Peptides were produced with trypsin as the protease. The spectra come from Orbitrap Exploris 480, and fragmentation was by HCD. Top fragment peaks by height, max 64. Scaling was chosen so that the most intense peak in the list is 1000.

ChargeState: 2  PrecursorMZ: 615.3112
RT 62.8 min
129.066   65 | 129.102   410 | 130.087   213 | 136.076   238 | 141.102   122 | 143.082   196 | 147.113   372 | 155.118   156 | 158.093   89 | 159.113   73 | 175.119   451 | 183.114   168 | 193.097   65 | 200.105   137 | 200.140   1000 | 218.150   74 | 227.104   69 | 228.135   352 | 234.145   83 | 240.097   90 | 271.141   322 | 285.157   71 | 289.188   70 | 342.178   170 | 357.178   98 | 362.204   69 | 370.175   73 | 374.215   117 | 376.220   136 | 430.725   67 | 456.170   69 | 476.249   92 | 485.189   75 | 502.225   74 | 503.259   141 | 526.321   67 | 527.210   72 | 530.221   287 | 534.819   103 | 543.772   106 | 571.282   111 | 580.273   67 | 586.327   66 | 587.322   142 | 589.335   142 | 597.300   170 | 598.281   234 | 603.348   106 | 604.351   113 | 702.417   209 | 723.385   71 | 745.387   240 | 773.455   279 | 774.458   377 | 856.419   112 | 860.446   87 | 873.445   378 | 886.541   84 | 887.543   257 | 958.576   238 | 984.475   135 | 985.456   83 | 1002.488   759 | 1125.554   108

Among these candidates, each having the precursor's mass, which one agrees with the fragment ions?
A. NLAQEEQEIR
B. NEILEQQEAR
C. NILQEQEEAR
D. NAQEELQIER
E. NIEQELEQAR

Option E, NIEQELEQAR.

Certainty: confident, 99%
Assignments: a2 at 200.140; y8 at 1002.488; y1 at 175.119; y7 at 873.445; b2 at 228.135; y6 at 745.387; y4 at 503.259; b8 at 984.475; y3 at 374.215; b3 at 357.178; y1-NH3 at 158.093; y8-NH3 at 985.456
Apparently also in the isolation window: AAQALAVNISAAK/2 at m/z 614.36, with b2 at 143.082; y1 at 147.113; y2 at 218.150; b3 at 271.141; y3 at 289.188; b4 at 342.178; y4 at 376.220; y6 at 603.348; y7 at 702.417; y8 at 773.455; y9 at 886.541